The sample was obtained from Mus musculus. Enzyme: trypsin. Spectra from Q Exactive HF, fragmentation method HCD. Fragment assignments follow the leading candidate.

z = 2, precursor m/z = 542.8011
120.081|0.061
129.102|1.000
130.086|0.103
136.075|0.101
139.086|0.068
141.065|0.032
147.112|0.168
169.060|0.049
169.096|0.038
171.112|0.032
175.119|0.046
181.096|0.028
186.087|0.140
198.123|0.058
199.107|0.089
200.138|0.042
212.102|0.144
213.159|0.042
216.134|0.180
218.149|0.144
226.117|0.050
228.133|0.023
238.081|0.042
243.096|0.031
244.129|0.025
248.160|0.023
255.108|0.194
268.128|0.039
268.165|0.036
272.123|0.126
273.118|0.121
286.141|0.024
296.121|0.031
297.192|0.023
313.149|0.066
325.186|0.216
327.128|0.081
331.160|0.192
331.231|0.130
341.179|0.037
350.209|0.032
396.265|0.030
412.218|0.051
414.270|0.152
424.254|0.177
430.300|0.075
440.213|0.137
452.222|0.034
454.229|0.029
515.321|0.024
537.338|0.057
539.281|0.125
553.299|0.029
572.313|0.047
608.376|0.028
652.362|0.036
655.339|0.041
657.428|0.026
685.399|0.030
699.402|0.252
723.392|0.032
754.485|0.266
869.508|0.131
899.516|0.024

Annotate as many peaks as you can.
129.102  y_1-H2O
699.402  y_7
255.108  b_3-H2O
147.112  y_1
414.270  y_4
186.087  b_2
273.118  b_3
130.086  y_1-NH3
412.218  internal NSLP
169.060  b_2-NH3
268.128  internal PST-H2O
268.165  internal PAV
553.299  internal PSTPAV
454.229  internal PSTPA
899.516  y_9
286.141  internal PST
515.321  y_5

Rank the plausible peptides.
ANSLPSTPAVK [0.98]

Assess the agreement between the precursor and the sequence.
Computed m/z 542.8035, giving -4.4 ppm error.

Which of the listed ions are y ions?
y1, y4, y5, y7 and y9.